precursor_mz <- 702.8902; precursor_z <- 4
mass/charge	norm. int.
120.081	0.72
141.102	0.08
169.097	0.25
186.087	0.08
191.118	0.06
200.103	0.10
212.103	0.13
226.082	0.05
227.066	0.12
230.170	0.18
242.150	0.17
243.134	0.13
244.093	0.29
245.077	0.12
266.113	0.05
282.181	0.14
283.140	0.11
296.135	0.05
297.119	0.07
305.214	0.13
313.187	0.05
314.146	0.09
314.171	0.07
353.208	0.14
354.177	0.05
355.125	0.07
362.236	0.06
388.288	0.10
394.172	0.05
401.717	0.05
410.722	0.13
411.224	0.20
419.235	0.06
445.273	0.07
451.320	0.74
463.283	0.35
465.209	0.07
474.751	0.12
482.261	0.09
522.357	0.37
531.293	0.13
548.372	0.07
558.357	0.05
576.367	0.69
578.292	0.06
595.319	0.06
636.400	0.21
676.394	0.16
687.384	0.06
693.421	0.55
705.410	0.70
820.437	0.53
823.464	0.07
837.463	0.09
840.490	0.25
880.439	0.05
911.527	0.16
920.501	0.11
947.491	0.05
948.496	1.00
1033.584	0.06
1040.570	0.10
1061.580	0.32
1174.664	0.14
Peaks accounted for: 451.32 [y1], 522.36 [y2], 636.40 [y3], 693.42 [y4], 840.49 [y5], 911.53 [y6], 1040.57 [y7], 362.24 [b1], 463.28 [b2], 576.37 [b3], 705.41 [b4], 820.44 [b5], 948.50 [b6], 1061.58 [b7], 1174.66 [b8], 676.39 [y4-NH3], 823.46 [y5-NH3], 445.27 [b2-H2O], 558.36 [b3-H2O], 548.37 [a3], 920.50 [a6], 1033.58 [a7], 141.10 [internal PA-CO], 169.10 [internal PA], 186.09 [internal AN], 200.10 [internal QA], 212.10 [internal NP], 227.07 [internal ED-H2O], 242.15 [internal QI], 243.13 [internal LE], 244.09 [internal DQ], 245.08 [internal ED], 282.18 [internal PAL], 283.14 [internal ANP], 313.19 [internal IQA], 314.15 [internal QAN], 314.17 [internal ALE], 354.18 [internal ANPA], 411.22 [internal PALE], 482.26 [internal PALEA], 120.08 [immonium F], 305.21 [tag ion]
ID: [TMTpro]-GTLEDQIIQANPALEAFGNAK[TMTpro] (prob. 0.99)
PTMs: a TMTpro tag on the N-terminus and a TMTpro tag on K21 | Calculated mass: 2807.5315 Da | Precursor error: +0.1 ppm | Matched intensity: 85% | Bond coverage: 15 of 20 | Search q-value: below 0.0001

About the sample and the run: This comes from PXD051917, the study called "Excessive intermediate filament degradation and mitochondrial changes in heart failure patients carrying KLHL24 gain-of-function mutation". Sample species: Homo sapiens. Digest: trypsin. Acquired on Orbitrap Exploris 480 with HCD.